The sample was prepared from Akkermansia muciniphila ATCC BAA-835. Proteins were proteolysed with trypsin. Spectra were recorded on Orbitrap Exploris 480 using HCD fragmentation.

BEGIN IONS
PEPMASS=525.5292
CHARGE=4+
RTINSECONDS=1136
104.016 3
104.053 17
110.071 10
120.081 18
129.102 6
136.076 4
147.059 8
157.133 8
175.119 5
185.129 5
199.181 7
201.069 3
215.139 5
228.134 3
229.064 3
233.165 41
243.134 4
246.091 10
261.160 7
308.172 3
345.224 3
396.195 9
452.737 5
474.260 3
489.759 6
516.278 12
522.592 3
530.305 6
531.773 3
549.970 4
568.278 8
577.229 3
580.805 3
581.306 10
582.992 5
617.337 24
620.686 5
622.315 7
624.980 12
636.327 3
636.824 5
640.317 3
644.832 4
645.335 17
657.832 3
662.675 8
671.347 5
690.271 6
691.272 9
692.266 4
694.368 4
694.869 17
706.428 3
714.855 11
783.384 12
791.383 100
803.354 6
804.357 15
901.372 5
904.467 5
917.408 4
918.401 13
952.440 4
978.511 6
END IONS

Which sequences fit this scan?
LLAVHHNAPDCNARLEGLR - very strong, 99%

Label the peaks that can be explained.
imm H = 110.071; y1 = 175.119; a2 = 199.181; y3 = 345.224; y9^2+ = 516.278; y14^3+ = 522.592; y15^3+ = 568.278; y11^2+ = 622.315; y17^3+ = 624.980; y12^2+ = 657.832; y18^3+ = 662.675; y13^2+ = 714.855; y14^2+ = 783.384

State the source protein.
Glycosyl transferase group 1 (Amuc_2090, B2UPM1), residues 109 to 127.